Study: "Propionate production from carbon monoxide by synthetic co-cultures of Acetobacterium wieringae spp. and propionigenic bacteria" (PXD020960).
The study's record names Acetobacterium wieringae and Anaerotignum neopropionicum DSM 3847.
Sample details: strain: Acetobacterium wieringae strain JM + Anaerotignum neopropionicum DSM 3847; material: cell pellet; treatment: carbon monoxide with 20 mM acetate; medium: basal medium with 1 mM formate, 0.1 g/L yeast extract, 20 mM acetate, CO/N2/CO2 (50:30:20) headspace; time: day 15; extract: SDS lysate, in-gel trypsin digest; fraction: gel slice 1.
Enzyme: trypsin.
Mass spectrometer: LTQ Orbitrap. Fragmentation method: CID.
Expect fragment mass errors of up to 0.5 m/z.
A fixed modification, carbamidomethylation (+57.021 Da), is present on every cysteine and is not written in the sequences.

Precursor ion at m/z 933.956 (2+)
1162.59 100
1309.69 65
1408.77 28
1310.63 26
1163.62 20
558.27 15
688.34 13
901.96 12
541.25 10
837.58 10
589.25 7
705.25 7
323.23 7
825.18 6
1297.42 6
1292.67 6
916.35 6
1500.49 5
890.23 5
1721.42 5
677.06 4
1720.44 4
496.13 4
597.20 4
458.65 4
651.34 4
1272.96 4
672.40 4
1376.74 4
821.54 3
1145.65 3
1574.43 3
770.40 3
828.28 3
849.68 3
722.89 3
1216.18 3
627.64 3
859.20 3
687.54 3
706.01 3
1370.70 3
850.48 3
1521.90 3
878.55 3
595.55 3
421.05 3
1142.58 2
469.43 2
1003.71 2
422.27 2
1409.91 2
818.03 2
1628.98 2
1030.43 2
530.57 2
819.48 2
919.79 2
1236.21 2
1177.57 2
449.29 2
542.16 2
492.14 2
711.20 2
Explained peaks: {"541.25": "b5-17", "542.16": "b5-17 iso1", "558.27": "b5", "651.34": "y6", "688.34": "b6-17", "819.48": "y8-18", "837.58": "y8", "1030.43": "b9", "1162.59": "y11", "1163.62": "y11 iso1", "1292.67": "y12-17", "1309.69": "y12", "1310.63": "y12 iso1", "1370.70": "b13-17", "1408.77": "y13", "1409.91": "y13 iso1", "1521.90": "y14"}
Putative IDs:
* ANCLVFPDIDAGNIGYK: firm, 99%
PTMs: only the fixed ones
Matched intensity: 64%
Cleavages seen: 6 of 16
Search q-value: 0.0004
Source protein: Phosphate acetyltransferase (pta, A0A136WB98)
Protein positions: 333-349
Protein's organism: Anaerotignum neopropionicum
Measured neutral mass: 1865.897 Da